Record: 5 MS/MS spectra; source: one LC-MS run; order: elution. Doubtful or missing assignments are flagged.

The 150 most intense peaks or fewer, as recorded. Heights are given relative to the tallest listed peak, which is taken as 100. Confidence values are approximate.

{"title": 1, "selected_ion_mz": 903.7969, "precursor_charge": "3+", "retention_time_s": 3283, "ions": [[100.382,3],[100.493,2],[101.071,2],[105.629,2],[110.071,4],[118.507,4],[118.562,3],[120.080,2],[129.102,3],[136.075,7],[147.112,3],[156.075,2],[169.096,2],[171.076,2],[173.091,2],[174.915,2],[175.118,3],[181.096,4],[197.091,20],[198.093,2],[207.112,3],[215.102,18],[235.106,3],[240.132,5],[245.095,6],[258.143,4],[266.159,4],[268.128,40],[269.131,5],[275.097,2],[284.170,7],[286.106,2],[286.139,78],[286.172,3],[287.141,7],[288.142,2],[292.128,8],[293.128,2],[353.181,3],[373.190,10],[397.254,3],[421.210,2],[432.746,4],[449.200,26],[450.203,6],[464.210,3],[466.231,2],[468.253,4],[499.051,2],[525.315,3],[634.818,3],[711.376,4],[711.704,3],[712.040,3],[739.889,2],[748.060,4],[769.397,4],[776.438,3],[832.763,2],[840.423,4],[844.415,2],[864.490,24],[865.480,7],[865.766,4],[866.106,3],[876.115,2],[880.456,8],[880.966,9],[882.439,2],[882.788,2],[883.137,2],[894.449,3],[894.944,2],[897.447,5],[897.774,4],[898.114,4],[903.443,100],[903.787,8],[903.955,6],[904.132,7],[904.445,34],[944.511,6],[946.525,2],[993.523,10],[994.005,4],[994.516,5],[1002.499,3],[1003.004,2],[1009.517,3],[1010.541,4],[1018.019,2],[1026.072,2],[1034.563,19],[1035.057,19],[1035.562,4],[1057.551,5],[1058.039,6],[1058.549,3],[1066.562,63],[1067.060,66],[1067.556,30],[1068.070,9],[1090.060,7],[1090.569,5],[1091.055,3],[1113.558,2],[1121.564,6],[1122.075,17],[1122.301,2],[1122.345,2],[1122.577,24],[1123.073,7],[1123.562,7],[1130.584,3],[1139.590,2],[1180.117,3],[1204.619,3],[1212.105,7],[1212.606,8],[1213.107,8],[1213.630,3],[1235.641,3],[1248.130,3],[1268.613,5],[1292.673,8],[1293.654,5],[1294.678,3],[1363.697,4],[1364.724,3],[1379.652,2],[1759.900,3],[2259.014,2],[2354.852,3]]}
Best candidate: [Acetyl]-MATAYQPMKPGKAGLEEPLEQIHK - good
Modified residues: acetylation on the N-terminus | Mass error: +0.8 ppm | Stretches of unproven order: M1-A2, T3-K12, L15-E16, P18-E20
Peak identities: y1 (147.112) | y2 (284.170) | y3 (397.254) | y4 (525.315) | y7 (864.490) | y7^2+ (432.746) | y8 (993.523) | y10 (1235.641) | y11 (1292.673) | y12 (1363.697) | b2 (245.095) | b22^2+ (1213.630) | y1-H2O (129.102) | y2-H2O (266.159) | y17-NH3^2+ (944.511) | b22-H2O^2+ (1204.619) | precursor^3+ (903.787) | imm. Q (101.071) | imm. H (110.071) | imm. Y (136.075)

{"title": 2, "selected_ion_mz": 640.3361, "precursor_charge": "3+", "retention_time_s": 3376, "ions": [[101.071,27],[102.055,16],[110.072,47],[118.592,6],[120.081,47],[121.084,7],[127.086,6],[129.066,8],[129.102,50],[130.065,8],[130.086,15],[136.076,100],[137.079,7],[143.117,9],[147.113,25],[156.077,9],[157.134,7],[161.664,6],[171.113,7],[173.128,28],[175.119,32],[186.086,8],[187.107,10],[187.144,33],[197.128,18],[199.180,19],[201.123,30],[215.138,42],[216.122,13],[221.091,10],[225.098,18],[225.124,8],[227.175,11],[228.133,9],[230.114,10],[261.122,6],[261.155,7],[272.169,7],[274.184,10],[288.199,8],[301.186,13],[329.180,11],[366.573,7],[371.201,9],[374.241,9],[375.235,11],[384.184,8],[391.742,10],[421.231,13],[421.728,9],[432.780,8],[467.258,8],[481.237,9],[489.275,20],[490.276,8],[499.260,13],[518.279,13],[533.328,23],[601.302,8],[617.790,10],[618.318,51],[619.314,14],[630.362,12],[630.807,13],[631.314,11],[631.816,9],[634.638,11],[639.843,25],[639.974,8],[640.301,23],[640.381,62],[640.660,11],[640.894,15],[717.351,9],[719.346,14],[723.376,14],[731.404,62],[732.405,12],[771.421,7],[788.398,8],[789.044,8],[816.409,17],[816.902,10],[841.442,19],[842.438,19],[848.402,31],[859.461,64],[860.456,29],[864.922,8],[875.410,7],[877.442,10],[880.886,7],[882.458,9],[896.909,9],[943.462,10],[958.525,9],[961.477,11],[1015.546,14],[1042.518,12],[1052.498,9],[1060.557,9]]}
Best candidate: EIK[GG]GAQYGVQLENTVR - firm
Modified residues: a diglycine remnant of ubiquitin on K3 | Mass error: -2.3 ppm | Stretches of unproven order: E1-Q6
Peak identities: y1 (175.119) | y2 (274.184) | y3 (375.235) | y4 (489.275) | y5 (618.318) | y6 (731.404) | y7 (859.461) | y8 (958.525) | y9 (1015.546) | b6^2+ (371.201) | b8 (961.477) | b8^2+ (481.237) | b9 (1060.557) | y5-NH3 (601.302) | y7-H2O (841.442) | y7-H2O^2+ (421.231) | b2-H2O (225.124) | b3-H2O (467.258) | b6-H2O (723.376) | b8-H2O (943.462) | b9-H2O (1042.518) | a1 (102.055) | a2 (215.138) | internal GA (129.066) | internal TV-CO (173.128) | internal TV (201.123) | internal YG (221.091) | internal VQ (228.133) | internal K[GG]GAQ (499.260) | imm. Q (101.071) | imm. Y (136.076) | imm. Y 13C (137.079) | y4 13C (490.276) | y6 13C (732.405) | y7-H2O 13C (842.438)

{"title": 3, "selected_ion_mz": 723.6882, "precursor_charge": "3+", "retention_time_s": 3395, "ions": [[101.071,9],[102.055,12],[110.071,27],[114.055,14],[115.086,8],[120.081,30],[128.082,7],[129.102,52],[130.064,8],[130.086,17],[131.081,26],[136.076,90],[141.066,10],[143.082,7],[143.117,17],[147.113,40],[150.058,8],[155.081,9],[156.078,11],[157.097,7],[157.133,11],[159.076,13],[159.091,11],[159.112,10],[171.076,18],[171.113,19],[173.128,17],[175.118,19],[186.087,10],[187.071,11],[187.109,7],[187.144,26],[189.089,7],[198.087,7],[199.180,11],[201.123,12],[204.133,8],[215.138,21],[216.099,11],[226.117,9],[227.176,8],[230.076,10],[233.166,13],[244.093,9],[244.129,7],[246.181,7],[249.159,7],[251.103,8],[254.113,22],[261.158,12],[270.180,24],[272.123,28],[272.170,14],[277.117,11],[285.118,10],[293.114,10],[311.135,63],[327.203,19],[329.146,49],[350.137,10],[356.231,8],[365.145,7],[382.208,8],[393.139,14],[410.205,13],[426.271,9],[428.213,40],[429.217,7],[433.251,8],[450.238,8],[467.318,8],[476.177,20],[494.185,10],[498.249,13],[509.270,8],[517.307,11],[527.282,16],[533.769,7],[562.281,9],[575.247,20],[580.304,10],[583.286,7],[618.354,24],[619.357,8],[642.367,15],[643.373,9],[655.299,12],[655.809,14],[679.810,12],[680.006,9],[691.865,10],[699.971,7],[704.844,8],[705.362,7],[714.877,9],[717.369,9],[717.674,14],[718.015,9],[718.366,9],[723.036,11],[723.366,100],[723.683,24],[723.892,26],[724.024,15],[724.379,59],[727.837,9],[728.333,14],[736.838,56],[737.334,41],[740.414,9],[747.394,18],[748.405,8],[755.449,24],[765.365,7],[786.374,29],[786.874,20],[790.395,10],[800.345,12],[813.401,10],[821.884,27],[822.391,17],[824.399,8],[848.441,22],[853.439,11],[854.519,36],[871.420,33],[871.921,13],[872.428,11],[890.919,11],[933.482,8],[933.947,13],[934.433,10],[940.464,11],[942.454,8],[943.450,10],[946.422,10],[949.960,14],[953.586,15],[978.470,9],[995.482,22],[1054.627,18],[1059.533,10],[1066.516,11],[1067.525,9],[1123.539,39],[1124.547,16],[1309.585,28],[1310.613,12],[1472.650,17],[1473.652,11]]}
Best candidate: [Acetyl]-AGTGVVAVYGEGAM[Oxidation]TETK[GG]QK - good
Modified residues: acetylation on the N-terminus, oxidation on M14 and a diglycine remnant of ubiquitin on K18 | Mass error: +0.4 ppm | Stretches of unproven order: G10-E11, K18-Q19
Peak identities: y1 (147.113) | y3 (517.307) | y4 (618.354) | y5 (747.394) | y6 (848.441) | y7 (995.482) | y7^2+ (498.249) | y8 (1066.516) | y8^2+ (533.769) | y9 (1123.539) | y9^2+ (562.281) | y11 (1309.585) | y11^2+ (655.299) | y12 (1472.650) | y12^2+ (736.838) | y13^2+ (786.374) | y14^2+ (821.884) | y15^2+ (871.420) | b1 (114.055) | b2 (171.076) | b3 (272.123) | b4 (329.146) | b5 (428.213) | b6 (527.282) | y1-H2O (129.102) | y1-NH3 (130.086) | y7-NH3 (978.470) | y9-CH4SO (1059.533) | y12-H2O^2+ (727.837) | y12-NH3^2+ (728.333) | y17-H2O^2+ (940.464) | b3-H2O (254.113) | b4-H2O (311.135) | b5-H2O (410.205) | b6-H2O (509.270) | b7-H2O (580.304) | a2 (143.082) | a3 (244.129) | precursor-H2O^3+ (717.674) | precursor^3+ (723.683) | internal GT-CO (131.081) | internal GT-H2O (141.066) | internal VA-CO (143.117) | internal GV (157.097) | internal GT (159.076) | internal VA (171.113) | internal GE (187.071) | internal GTG-H2O (198.087) | internal GTG (216.099) | internal GEG (244.093) | internal VVA (270.180) | internal GVVA (327.203) | imm. Q (101.071) | imm. E (102.055) | imm. Y (136.076) | b5 13C (429.217) | y4 13C (619.357) | precursor-H2O^3+ 13C (718.015) | precursor^3+ 13C (724.024) | y12^2+ 13C (737.334) | y13^2+ 13C (786.874) | y14^2+ 13C (822.391) | y15^2+ 13C (871.921) | y15^2+ 13C2 (872.428) | y8 13C (1067.525) | y9 13C (1124.547) | y12 13C (1473.652)

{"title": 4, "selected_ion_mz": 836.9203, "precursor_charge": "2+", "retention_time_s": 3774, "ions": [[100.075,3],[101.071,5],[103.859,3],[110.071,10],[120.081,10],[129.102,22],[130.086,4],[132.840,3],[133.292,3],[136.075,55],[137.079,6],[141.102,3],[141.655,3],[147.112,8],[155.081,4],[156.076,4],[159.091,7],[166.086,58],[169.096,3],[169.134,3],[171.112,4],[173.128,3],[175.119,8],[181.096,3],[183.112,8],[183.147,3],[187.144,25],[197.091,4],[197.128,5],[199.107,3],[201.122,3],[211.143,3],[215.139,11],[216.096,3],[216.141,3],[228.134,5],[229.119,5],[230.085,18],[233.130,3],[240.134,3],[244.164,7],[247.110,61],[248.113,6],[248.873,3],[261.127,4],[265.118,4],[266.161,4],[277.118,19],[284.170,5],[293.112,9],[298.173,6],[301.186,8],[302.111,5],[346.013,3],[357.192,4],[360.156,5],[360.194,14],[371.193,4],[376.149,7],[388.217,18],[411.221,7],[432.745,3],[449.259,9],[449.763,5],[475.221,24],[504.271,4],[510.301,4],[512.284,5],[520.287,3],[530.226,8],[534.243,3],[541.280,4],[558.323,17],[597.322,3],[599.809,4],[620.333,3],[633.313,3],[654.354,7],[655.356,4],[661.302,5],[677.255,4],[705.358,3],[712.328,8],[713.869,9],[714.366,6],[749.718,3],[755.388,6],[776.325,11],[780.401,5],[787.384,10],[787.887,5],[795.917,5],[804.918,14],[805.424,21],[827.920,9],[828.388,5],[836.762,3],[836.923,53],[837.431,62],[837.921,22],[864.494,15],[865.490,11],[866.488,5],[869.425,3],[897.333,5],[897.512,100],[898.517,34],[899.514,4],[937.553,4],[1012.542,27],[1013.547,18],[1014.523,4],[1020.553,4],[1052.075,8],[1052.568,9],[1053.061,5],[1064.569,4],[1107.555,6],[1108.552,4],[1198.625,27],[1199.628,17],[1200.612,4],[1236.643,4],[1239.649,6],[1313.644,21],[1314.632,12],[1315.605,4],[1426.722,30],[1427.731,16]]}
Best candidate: VM[Oxidation]LDWDPK[GG]GISGPK - firm
Modified residues: oxidation on M2 and a diglycine remnant of ubiquitin on K8 | Mass error: -1.8 ppm | Stretches of unproven order: P7-K8, G9-I10
Peak identities: y1 (147.112) | y2 (244.164) | y3 (301.186) | y4 (388.217) | y6 (558.323) | y8 (897.512) | y8^2+ (449.259) | y9 (1012.542) | y10 (1198.625) | y10^2+ (599.809) | y11 (1313.644) | y12 (1426.722) | y12^2+ (713.869) | y13^2+ (787.384) | b2 (247.110) | b3 (360.194) | b4 (475.221) | b5 (661.302) | b6 (776.325) | y1-H2O (129.102) | y1-NH3 (130.086) | y4-NH3 (371.193) | y12-NH3^2+ (705.358) | y13-CH4SO^2+ (755.388) | b2-CH4SO (183.112) | b4-CH4SO (411.221) | b6-CH4SO (712.328) | precursor-CH4SO^2+ (804.918) | precursor-H2O^2+ (827.920) | precursor^2+ (836.923) | internal GP (155.081) | internal GI (171.112) | internal IS-CO (173.128) | internal IS (201.122) | internal LD (229.119) | internal M[Oxidation]L-CO (233.130) | internal M[Oxidation]L (261.127) | internal DW (302.111) | internal PK[GG]GI (510.301) | internal LDWD (530.226) | internal PK[GG]GISG (654.354) | imm. W (159.091) | b2 13C (248.113) | y8^2+ 13C (449.763) | internal PK[GG]GISG 13C (655.356) | y12^2+ 13C (714.366) | y13^2+ 13C (787.887) | precursor-CH4SO^2+ 13C (805.424) | precursor^2+ 13C (837.431) | y8 13C (898.517) | y8 13C2 (899.514) | y9 13C (1013.547) | y10 13C (1199.628) | y12 13C (1427.731)

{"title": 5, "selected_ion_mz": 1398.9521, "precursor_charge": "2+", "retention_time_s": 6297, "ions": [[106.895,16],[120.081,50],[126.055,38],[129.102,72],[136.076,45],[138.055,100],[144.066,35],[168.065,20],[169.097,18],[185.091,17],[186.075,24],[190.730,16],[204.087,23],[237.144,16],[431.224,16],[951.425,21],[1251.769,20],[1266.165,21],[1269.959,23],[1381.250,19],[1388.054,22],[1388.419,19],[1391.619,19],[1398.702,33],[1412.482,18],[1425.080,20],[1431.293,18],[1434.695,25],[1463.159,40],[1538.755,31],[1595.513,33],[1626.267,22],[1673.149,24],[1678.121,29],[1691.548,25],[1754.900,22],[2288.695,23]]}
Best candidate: no reliable match

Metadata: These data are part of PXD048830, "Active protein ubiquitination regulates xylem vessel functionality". The sample originates from Arabidopsis thaliana. Recorded for this sample: material: seedling; treatment: dexamethasone (DEX); dose: 10 uM; time: 6 h; medium: Murashige and Skoog medium; extract: ubiquitin remnant (K-ε-GG) peptide immunoprecipitation. Digestion was done with trypsin. Instrument: Q Exactive Plus, HCD.